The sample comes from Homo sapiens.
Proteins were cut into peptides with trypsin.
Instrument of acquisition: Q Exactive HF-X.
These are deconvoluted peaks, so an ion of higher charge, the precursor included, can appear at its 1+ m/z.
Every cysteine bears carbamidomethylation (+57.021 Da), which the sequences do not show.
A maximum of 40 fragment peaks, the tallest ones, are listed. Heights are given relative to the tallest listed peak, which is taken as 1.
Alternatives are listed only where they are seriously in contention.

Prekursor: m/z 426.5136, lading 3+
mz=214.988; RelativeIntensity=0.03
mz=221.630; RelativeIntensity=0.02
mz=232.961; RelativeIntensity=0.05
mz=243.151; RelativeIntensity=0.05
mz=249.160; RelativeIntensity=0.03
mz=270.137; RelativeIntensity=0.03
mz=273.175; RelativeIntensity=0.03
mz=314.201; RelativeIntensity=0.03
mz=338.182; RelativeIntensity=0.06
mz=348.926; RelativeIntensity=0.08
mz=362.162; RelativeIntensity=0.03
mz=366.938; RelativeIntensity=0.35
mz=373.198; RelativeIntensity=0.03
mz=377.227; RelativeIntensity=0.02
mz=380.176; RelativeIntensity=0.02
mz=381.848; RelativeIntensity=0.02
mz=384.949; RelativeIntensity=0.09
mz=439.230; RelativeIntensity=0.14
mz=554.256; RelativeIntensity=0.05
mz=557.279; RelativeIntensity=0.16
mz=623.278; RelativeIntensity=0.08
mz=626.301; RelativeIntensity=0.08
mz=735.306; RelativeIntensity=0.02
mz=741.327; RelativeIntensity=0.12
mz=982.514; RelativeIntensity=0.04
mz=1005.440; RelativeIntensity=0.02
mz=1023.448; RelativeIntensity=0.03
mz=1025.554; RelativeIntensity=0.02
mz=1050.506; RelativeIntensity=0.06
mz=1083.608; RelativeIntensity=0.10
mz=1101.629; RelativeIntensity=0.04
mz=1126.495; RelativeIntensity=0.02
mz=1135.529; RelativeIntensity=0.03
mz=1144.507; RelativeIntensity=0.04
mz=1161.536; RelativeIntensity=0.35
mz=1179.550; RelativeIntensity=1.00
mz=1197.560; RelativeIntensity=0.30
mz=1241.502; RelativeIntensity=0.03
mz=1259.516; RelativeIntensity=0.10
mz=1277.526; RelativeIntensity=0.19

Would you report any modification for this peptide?
Yes, list phosphorylation on S5.

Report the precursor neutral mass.
(m/z − 1.00728) × 3 = 1276.519 Da.

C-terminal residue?
R, that is, arginine.

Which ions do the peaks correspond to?
y2 +YR = 338.182, y3 +T = 439.230, y4 +D = 554.256, b3^2 +ERR = 221.630, b4 +D = 557.279, y5-H3PO4 = 623.278, y8-H3PO4 = 1050.506, b4-H2O^2 = 270.137, b5-H3PO4 = 626.301, b6-H3PO4 = 741.327, b8-H3PO4 = 1005.440, precursor = 1277.526

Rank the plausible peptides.
1. ERRDS(+79.97)DTYR - 0.99

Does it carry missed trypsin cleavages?
The peptide has 2, after R2 and R3.

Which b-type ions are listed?
b3 and b4.

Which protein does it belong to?
Dual specificity protein kinase CLK3 (CLK3, P49761), residues 63 to 71.